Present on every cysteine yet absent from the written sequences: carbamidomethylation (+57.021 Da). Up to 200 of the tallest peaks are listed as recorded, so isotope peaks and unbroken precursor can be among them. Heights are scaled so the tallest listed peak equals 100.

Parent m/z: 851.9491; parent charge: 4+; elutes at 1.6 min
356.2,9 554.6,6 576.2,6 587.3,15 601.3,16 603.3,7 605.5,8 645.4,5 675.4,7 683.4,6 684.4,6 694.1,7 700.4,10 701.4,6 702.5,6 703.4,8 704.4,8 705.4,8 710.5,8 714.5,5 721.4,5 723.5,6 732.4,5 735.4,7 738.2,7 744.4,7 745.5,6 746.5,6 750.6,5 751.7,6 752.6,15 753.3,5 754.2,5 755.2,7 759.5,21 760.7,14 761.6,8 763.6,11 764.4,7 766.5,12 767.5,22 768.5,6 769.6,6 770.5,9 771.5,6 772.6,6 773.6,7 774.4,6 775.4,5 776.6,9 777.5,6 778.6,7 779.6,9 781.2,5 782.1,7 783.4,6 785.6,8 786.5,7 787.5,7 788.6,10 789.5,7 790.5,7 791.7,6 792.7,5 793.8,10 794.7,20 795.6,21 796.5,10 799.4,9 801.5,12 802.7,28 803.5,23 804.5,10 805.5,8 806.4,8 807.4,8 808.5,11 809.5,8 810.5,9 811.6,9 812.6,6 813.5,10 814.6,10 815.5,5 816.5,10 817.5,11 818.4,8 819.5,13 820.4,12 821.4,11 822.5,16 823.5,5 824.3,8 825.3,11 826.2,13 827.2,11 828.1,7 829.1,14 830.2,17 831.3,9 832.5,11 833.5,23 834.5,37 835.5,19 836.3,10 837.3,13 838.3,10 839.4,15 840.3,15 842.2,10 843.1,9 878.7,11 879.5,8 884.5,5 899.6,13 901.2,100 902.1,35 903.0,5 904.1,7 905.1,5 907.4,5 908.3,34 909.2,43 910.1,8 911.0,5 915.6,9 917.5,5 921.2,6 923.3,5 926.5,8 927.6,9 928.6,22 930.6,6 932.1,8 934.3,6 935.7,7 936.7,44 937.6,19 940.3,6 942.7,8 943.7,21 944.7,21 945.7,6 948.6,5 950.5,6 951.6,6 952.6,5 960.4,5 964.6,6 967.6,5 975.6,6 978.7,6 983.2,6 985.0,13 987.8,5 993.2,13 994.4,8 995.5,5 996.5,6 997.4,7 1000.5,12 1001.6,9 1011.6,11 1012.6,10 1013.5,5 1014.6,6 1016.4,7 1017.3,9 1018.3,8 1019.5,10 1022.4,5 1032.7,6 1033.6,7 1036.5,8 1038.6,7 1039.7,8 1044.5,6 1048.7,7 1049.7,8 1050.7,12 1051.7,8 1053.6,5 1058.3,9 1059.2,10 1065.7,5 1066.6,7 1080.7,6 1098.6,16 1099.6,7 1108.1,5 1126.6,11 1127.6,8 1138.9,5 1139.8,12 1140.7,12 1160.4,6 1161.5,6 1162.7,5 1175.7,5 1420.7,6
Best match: not identified

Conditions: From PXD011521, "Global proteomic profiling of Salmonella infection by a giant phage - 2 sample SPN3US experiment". Cleavage enzyme: trypsin. MS/MS acquired on LTQ Orbitrap Velos. Low-resolution MS/MS; allow 0.5 m/z on fragment masses.